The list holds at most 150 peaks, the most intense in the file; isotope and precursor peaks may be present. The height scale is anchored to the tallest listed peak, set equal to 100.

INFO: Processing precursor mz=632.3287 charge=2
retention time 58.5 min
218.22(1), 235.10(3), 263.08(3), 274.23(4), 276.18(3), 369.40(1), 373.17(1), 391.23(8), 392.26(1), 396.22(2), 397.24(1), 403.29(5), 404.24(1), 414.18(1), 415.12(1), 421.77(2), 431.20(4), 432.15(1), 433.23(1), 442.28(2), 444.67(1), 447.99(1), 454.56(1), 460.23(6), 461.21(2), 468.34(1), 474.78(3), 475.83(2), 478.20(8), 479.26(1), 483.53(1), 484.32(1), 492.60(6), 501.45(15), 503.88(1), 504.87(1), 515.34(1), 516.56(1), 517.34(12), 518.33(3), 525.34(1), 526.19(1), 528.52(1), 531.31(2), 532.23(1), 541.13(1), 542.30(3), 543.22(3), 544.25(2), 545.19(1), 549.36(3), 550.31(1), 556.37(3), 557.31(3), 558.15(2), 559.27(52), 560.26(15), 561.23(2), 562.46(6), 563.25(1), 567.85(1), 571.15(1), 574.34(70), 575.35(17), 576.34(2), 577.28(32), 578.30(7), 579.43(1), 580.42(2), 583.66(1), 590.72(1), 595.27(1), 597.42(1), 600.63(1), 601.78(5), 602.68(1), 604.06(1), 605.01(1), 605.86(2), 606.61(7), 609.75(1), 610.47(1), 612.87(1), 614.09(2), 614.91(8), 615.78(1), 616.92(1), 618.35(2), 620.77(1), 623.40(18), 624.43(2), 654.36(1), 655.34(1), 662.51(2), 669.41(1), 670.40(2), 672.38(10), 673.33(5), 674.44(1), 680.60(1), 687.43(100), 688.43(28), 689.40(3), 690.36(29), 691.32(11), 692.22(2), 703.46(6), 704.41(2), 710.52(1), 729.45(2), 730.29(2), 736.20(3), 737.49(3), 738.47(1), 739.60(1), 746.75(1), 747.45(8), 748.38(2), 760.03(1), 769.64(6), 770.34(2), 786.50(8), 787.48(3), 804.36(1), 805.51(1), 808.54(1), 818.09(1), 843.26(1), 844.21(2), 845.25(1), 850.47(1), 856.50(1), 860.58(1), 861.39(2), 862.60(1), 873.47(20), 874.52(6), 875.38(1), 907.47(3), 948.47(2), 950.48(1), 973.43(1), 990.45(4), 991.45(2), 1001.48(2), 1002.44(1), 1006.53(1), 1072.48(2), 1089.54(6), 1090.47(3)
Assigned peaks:
y2 +VR 274.23
y3 +E 403.29
y4 +N 517.34
y5 +G 574.34
y6 +I 687.43
y7 +V 786.50
y8 +S 873.47
y9(2+) +Q 501.45
b2 +DF 263.08
b3 +Q 391.23
b4 +S 478.20
b5 +V 577.28
b6 +I 690.36
b7 +G 747.45
b8 +N 861.39
b9 +E 990.45
b10 +V 1089.54
y5-H2O 556.37
y6-NH3 670.40
b4-H2O 460.23
b5-H2O 559.27
b6-H2O 672.38
b7-H2O 729.45
b10-NH3 1072.48
a2 235.10
a5 549.36
precursor-H2O(2+) 623.40
b3 13C 392.26
y3 13C 404.24
b4 13C 479.26
y4 13C 518.33
y5 13C 575.35
b5 13C 578.30
y6 13C 688.43
b6 13C 691.32
b7 13C 748.38
y7 13C 787.48
y8 13C 874.52
b9 13C 991.45
b10 13C 1090.47
Proposed sequence: DFQSVIGNEVR
Match probability: 0.99
Chemical formula: C54H86N16O19
Matched intensity: 72%
Precursor neutral mass: 1262.643 Da
Order taken from the database: D1-F2

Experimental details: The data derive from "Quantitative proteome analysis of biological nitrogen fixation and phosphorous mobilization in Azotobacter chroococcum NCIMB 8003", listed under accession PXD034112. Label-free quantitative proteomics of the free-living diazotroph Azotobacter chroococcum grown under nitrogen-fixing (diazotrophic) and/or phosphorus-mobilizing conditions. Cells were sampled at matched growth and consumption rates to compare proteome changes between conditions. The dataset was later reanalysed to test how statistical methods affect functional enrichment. Conditions of this sample: organism: Azotobacter chroococcum; strain: NCIMB 8003; material: cells. The digesting enzyme was trypsin. The mass spectrometer used was Orbitrap Fusion, with CID as the fragmentation method. Fragments were measured at unit resolution, so match them within 0.5 m/z.